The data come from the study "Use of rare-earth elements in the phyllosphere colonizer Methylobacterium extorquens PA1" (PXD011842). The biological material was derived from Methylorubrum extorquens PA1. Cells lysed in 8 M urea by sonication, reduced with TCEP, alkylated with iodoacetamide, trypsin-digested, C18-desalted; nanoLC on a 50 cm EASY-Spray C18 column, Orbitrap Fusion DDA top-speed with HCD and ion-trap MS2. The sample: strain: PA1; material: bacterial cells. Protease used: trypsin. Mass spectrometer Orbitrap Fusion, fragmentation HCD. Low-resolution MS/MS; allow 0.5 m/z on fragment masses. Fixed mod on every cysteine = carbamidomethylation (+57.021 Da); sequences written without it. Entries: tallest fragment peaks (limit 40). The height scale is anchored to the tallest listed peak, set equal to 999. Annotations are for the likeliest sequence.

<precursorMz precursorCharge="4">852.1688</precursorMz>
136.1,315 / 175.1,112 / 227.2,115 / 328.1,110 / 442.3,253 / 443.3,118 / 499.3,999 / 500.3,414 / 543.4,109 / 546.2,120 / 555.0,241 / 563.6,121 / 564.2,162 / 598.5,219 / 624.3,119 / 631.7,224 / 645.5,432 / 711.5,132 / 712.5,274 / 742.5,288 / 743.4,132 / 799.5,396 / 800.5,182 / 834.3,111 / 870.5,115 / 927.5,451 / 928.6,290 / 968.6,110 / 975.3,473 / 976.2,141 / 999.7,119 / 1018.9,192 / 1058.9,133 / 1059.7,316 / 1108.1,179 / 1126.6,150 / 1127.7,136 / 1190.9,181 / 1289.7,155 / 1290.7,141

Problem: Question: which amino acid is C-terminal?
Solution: Arginine, symbol R.

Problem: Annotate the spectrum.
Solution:
136.1: immonium Y
175.1: y1
328.1: b3
442.3: y4
499.3: y5
500.3: y5 M+1
598.5: y6
645.5: b12 2+
712.5: y7
742.5: b7
743.4: b7 M+1
799.5: y8
800.5: y8 M+1
834.3: y16 2+
870.5: y9
927.5: y10
928.6: y10 M+1
968.6: b9
975.3: y19 2+
1058.9: y21 2+
1126.6: b11
1190.9: b22 2+
1289.7: b12
1290.7: b12 M+1

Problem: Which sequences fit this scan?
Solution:
  NGRPLGFPETGYPAPQGPYYCGVGASNVGPVAR (0.99)

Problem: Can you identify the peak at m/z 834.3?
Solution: The signal at m/z 834.3 is annotated y16 2+: the last 16 residues (PYYCGVGASNVGPVAR), charge 2+.

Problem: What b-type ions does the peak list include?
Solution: b3, b7, b9, b11, b12 and b22.